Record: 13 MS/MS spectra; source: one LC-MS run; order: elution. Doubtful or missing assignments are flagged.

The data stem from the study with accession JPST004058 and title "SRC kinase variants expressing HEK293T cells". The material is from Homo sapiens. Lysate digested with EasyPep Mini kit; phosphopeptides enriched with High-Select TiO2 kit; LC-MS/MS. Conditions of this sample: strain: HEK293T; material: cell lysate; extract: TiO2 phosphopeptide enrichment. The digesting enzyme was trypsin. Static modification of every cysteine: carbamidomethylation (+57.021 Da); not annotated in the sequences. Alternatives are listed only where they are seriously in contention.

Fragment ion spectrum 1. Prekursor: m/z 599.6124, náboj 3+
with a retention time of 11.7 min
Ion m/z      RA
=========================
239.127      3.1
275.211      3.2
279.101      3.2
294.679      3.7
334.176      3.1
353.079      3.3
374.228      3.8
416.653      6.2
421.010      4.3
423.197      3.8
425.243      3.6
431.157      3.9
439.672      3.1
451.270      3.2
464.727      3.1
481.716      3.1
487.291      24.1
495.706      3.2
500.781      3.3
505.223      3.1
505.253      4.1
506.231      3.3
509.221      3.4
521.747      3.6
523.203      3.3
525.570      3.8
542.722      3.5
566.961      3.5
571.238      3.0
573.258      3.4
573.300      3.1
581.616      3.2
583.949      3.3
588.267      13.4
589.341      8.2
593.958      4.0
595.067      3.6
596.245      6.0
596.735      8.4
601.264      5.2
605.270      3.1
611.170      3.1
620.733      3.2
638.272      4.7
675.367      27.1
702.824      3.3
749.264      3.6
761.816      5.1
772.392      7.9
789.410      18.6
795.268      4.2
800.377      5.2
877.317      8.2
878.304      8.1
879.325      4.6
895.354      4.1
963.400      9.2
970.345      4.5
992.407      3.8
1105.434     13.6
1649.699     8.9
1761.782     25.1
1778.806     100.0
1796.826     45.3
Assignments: y2 +KK 275.211 | y4 +PD 487.291 | y6 +ST 675.367 | y7 +N 789.410 | b12^2 761.816 | y7-17 772.392 | b4-18 505.253 | b4-17 506.231 | b5-17 749.264 | b6-18 877.317 | b6-17 878.304 | b7-18^2 495.706 | b8-17 1105.434 | b9-18^2 596.245 | b9-17^2 596.735 | precursor-98^3 566.961 | precursor 1796.826
Leading candidate: QKHEY(+79.97)ELNSTPDKK (strong)
Precursor neutral mass: 1795.815 Da

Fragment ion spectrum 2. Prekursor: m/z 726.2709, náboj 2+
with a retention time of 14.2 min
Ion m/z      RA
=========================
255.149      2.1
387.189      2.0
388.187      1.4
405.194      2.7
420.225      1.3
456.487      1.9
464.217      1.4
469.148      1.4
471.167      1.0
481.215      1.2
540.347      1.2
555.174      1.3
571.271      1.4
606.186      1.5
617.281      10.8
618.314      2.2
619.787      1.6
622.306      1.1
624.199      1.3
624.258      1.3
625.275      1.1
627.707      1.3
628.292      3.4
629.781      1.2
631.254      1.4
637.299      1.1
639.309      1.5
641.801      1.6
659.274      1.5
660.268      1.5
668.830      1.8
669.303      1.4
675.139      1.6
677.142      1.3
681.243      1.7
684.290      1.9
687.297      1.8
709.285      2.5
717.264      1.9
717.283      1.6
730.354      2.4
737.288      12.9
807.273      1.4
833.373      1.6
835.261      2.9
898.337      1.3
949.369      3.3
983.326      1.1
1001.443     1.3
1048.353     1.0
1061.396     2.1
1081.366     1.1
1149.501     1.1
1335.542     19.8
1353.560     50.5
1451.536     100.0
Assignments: y3 +EEK 405.194 | y5 +PD 617.281 | y6 +I 730.354 | b5 555.174 | b7 +S(+79.97)I 835.261 | y3-18 387.189 | y9-98 1001.443 | b6-98 624.199 | b7-98 737.288 | b9-98 949.369 | precursor-18^2 717.264
Leading candidate: KGS(+79.97)DSS(+79.97)IPDEEK (weak); alternatively KGSDS(+79.97)S(+79.97)IPDEEK (very weak); alternatively KGS(+79.97)DS(+79.97)SIPDEEK (very weak)
These differ only in where the modification sits.
Precursor neutral mass: 1450.527 Da

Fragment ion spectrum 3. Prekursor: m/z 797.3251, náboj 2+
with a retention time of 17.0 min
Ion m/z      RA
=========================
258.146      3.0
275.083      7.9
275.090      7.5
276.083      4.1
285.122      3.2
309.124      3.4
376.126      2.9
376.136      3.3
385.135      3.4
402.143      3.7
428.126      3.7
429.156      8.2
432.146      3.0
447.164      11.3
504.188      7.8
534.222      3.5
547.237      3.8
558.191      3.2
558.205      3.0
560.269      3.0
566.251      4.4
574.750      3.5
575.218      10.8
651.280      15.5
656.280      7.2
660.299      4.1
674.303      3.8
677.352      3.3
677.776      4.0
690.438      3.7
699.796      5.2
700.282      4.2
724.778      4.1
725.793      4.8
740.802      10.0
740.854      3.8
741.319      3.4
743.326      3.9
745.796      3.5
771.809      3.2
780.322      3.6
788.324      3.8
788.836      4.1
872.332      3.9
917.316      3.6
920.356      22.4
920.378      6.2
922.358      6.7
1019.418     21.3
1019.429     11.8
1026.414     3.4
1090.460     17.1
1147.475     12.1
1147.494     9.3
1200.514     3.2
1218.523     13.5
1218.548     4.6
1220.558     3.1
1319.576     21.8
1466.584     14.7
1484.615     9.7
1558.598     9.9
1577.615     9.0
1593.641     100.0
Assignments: y6 920.356 | y7 +V 1019.418 | y8 +A 1090.460 | y9 +G 1147.475 | y10 +A 1218.523 | y11 +T 1319.576 | y11^2 660.299 | b2 +NC 275.083 | b3 +T 376.126 | b4 +A 447.164 | b5 +G 504.188 | b6 +A 575.218 | b7 +V 674.303 | b8 +Y(+79.97) 917.316 | y2-18 258.146 | y10-18 1200.514 | y11-18^2 651.280 | b4-18 429.156 | b6-17 558.191 | b7-18 656.280 | precursor-18^2 788.324 | precursor 1593.641
Leading candidate: NCTAGAVY(+79.97)TYHEK (moderate); alternatively NCTAGAVYTY(+79.97)HEK (very weak)
These differ only in where the modification sits.
Precursor neutral mass: 1592.636 Da

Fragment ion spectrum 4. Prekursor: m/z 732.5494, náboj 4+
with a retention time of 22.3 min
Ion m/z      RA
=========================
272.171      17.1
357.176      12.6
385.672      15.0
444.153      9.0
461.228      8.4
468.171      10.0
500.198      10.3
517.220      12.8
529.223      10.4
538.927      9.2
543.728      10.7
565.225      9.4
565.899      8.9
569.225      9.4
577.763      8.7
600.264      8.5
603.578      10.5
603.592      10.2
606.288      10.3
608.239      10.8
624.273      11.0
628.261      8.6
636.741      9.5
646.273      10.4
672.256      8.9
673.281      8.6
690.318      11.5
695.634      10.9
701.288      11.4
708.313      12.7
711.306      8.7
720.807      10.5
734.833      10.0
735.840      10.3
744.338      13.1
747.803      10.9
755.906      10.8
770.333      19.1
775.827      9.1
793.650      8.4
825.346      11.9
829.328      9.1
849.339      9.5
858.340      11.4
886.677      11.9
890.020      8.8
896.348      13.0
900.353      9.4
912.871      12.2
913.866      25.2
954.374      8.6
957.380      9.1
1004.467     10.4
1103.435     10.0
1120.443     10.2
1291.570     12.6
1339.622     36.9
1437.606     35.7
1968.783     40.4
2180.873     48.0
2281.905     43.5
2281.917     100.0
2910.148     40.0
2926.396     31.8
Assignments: y2 +PR 272.171 | y5 +PHS(+79.97) 673.281 | y6 +P 770.333 | y6^2 385.672 | y12 1437.606 | y14^3 +EE 565.899 | y15^2 +E 912.871 | y17 +GS 1968.783 | y20 +PDT 2281.917 | b3 +LQD 357.176 | b6 +SSD 646.273 | b8 +PD 858.340 | b11 +TGS 1103.435 | y12-98 1339.622 | y13-98^2 734.833 | b6-18 628.261
Leading candidate: LQDSSDPDTGSEEEGSSRLS(+79.97)PPHS(+79.97)PR (weak); alternatively LQDSSDPDTGSEEEGS(+79.97)SRLSPPHS(+79.97)PR (very weak); alternatively LQDSSDPDTGSEEEGSS(+79.97)RLSPPHS(+79.97)PR (very weak)
These differ only in where the modification sits.
Precursor neutral mass: 2926.168 Da

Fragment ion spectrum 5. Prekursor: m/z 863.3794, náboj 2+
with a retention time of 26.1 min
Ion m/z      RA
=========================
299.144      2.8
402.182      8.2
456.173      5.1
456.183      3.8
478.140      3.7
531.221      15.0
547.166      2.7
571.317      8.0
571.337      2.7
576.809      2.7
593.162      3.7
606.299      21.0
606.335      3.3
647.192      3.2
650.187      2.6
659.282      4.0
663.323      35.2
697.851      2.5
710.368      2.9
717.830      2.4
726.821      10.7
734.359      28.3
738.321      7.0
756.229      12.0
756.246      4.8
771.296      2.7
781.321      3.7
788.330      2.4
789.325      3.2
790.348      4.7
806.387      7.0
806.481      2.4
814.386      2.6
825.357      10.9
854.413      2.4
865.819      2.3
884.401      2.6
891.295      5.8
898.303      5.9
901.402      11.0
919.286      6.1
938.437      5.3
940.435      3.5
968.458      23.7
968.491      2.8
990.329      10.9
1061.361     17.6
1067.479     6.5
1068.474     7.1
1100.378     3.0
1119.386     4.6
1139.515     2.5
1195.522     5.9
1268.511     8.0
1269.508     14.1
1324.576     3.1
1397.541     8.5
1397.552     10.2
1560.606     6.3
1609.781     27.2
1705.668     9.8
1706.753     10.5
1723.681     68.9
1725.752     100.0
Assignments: y5 571.317 | y6 +S(+79.97) 738.321 | y7 +S 825.357 | y8 +I 938.437 | y9 +E 1067.479 | y11 +GA 1195.522 | y12 +E 1324.576 | y13^2 +Q 726.821 | b3 +CLQ 402.182 | b4 +E 531.221 | b6 +GA 659.282 | b7 +E 788.330 | b8 +I 901.402 | y13-18^2 717.830 | b7-17 771.296 | precursor-98^2 814.386 | precursor 1725.752 | y9 M+1 1068.474
Leading candidate: CLQEGAEISS(+79.97)PAVER (very strong)
Precursor neutral mass: 1724.744 Da

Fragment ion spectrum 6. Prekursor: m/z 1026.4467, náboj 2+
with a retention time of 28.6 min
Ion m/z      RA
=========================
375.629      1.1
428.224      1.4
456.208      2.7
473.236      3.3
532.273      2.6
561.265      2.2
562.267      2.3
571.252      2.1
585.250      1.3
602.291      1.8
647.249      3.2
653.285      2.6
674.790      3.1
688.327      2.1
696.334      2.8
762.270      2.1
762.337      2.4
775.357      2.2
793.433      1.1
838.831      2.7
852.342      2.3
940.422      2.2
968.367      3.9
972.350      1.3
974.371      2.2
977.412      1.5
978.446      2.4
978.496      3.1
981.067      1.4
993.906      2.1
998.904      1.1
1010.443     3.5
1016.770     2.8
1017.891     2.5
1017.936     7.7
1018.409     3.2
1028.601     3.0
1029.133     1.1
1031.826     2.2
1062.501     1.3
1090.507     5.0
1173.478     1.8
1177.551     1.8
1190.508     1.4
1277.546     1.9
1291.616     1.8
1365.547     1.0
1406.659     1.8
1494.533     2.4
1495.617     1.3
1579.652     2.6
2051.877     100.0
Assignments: y4 647.249 | y5 +D 762.270 | y9 1190.508 | y10 +S 1277.546 | y14 1579.652 | b5 473.236 | b8 +SGA 688.327 | b9 +S 775.357 | b11 +SD 977.412 | b12 +I 1090.507 | b13 +S 1177.551 | y9-17 1173.478 | b5-17 456.208 | a12 1062.501 | precursor-17^2 1017.936 | precursor 2051.877
Leading candidate: TGSNISGASSDISLDEQY(+79.97)K (very strong)
Precursor neutral mass: 2050.879 Da

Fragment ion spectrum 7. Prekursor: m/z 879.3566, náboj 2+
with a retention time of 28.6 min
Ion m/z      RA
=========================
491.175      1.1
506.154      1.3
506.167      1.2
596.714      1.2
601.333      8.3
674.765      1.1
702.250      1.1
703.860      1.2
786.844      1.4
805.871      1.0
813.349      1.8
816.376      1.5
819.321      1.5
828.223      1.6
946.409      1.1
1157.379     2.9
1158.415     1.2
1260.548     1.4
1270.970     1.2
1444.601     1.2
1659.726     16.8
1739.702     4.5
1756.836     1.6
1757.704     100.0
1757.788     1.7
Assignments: y5 601.333 | y10 1260.548 | b6 828.223 | b9 +TLD 1157.379 | y12-98 1444.601 | y13-98^2 786.844 | precursor 1757.704
Leading candidate: SKS(+79.97)DSY(+79.97)TLDPDTLR (weak); alternatively S(+79.97)KSDSY(+79.97)TLDPDTLR (very weak); alternatively SKS(+79.97)DS(+79.97)YTLDPDTLR (very weak)
These differ only in where the modification sits.
Precursor neutral mass: 1756.699 Da

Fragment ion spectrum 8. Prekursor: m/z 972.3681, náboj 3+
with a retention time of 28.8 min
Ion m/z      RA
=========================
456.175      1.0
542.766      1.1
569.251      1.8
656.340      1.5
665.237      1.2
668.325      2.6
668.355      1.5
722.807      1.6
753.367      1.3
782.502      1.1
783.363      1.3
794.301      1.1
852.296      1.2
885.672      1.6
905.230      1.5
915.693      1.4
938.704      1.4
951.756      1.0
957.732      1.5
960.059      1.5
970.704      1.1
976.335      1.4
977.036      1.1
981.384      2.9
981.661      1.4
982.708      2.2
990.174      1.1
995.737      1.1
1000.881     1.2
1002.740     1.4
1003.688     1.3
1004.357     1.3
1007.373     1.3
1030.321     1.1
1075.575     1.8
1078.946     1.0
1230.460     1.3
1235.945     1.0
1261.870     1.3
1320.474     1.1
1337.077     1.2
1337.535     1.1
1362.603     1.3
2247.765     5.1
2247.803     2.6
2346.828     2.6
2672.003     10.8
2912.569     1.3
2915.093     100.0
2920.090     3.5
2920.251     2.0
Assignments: y13^2 794.301 | y19 2247.765 | y20 +V 2346.828 | y21^2 +L 1230.460 | y23 +PD 2672.003 | b5 456.175 | b6 +L 569.251 | b7 +V 668.325 | b8 +D 783.363 | b24^2 1320.474 | precursor 2915.093
Leading candidate: GDAPDLVDDGEDESAEHDEY(+79.97)IDGDEK (strong)
Precursor neutral mass: 2914.082 Da

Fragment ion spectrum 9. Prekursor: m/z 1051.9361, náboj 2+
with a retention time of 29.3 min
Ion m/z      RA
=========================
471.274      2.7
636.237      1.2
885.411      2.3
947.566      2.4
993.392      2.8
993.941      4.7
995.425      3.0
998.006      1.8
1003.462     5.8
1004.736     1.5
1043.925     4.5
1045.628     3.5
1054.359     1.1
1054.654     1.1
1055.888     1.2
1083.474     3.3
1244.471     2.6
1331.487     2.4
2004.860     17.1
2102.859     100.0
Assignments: y10 1244.471 | y11 +S 1331.487 | b10 1083.474 | y5-17 636.237 | precursor 2102.859
Leading candidate: NATLAWDSSHS(+79.97)SIQNS(+79.97)PK (very weak); alternatively NATLAWDSSHSS(+79.97)IQNS(+79.97)PK (very weak); alternatively NATLAWDSS(+79.97)HSSIQNS(+79.97)PK (very weak)
These differ only in where the modification sits.
Precursor neutral mass: 2101.858 Da

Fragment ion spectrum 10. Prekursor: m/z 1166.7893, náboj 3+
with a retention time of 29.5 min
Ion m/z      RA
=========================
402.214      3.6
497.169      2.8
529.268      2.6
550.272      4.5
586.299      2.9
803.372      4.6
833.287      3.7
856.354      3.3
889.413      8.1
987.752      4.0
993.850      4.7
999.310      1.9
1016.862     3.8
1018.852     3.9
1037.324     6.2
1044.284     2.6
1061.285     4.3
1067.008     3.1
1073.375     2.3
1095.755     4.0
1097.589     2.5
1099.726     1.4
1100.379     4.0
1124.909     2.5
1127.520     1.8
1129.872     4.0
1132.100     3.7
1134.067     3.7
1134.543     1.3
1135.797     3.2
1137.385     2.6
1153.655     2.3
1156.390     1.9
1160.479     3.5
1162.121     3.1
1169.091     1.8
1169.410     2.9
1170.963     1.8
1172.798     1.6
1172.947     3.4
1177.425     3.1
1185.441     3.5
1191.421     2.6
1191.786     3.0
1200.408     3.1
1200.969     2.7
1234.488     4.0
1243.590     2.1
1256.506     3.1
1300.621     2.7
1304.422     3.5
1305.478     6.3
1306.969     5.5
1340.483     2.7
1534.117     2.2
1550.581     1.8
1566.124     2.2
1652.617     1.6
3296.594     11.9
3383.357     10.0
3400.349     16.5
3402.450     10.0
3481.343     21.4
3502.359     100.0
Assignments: y4 529.268 | y5 +G 586.299 | y8 +SSE 889.413 | y10^2 +PI 550.272 | y12 +GS 1243.590 | y13 +G 1300.621 | y16^2 +S(+79.97)DE 856.354 | b21^2 1200.408 | b23^2 +PI 1305.478 | b21-18^2 1191.421 | b23-98^2 1256.506 | b24-17^2 1340.483
Leading candidate: ES(+79.97)ESALMEDRDESEVS(+79.97)DEGGSPISSEGQEPR (very weak); alternatively ESES(+79.97)ALMEDRDESEVS(+79.97)DEGGSPISSEGQEPR (very weak); alternatively ES(+79.97)ESALMEDRDES(+79.97)EVSDEGGSPISSEGQEPR (very weak); alternatively ESES(+79.97)ALMEDRDES(+79.97)EVSDEGGSPISSEGQEPR (very weak)
These differ only in where the modification sits.
Precursor neutral mass: 3497.346 Da

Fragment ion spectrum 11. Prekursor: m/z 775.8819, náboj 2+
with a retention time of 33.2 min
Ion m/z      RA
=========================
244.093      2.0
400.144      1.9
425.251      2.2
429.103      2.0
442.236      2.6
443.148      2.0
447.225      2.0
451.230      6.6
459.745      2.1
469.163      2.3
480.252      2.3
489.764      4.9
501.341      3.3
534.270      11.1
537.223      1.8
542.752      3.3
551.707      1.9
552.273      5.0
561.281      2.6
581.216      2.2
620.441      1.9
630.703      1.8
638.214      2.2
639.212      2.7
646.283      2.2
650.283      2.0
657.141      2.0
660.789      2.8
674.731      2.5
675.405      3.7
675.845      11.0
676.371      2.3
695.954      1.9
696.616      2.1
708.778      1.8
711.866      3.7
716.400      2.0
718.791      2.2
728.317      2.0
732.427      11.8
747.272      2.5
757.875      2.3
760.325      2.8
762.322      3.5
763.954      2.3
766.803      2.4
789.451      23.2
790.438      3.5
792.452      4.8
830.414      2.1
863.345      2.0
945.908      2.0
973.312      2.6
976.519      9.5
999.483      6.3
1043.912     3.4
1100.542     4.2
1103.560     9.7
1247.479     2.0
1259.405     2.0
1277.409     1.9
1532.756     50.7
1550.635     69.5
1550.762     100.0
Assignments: y8 999.483 | y9 +T 1100.542 | y11^2 +HL 675.845 | b4 451.230 | b5 +T 552.273 | b11^2 646.283 | b5-18 534.270 | precursor 1550.762
Leading candidate: EAHLTPY(+79.97)SLQAIK (moderate); alternatively EAHLTPYS(+79.97)LQAIK (very weak)
These differ only in where the modification sits.
Precursor neutral mass: 1549.749 Da

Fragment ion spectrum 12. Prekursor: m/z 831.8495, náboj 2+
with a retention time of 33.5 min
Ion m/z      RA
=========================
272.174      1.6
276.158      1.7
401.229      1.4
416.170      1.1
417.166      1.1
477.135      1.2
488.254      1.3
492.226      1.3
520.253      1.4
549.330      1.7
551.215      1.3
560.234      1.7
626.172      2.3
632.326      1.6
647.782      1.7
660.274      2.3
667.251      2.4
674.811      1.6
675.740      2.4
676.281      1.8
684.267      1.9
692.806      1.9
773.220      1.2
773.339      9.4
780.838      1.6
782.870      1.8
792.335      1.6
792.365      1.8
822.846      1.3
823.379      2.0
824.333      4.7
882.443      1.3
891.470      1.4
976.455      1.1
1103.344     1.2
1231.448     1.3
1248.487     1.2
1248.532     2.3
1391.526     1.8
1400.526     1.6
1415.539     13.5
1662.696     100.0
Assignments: y2 +PR 272.174 | y10^2 692.806 | b5 773.220 | b10 1391.526 | precursor-98^2 782.870 | precursor-18^2 822.846 | precursor 1662.696
Leading candidate: DYHNY(+79.97)QTLFEPR (strong)
Precursor neutral mass: 1661.684 Da

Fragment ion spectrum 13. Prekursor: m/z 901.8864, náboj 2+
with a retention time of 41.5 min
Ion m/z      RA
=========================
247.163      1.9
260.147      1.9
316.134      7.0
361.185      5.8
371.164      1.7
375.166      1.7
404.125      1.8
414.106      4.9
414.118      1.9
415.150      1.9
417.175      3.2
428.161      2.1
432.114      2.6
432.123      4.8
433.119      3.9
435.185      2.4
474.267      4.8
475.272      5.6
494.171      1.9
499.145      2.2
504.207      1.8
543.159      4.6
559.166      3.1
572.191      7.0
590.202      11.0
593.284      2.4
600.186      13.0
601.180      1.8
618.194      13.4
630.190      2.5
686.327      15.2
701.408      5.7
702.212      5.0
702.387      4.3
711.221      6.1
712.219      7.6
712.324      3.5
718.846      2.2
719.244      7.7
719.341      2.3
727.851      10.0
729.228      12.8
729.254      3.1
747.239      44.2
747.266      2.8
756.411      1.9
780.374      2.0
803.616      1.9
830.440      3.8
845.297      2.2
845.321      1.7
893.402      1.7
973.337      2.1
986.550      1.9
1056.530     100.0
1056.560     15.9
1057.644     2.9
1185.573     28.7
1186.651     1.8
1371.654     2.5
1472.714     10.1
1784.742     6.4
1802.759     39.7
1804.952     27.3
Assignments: y3 +DAR 361.185 | y4 +L 474.267 | y6 +NI 701.408 | y7 +E 830.440 | y9 +PE 1056.530 | y10 +E 1185.573 | y10^2 593.284 | y11 +W 1371.654 | y11^2 686.327 | y12 +T 1472.714 | y13^2 +S 780.374 | b3 +Y(+79.97)ST 432.114 | b4 +W 618.194 | b5 +E 747.239 | b7 +PE 973.337 | y12-18^2 727.851 | b3-18 414.106 | b4-18 600.186 | b5-18 729.228 | a3 404.125 | a4 590.202 | a5 719.244 | precursor 1802.759 | internal STW 375.166 | internal TWE 417.175 | internal STWE 504.207
Leading candidate: Y(+79.97)STWEPEENILDAR (very strong)
Precursor neutral mass: 1801.758 Da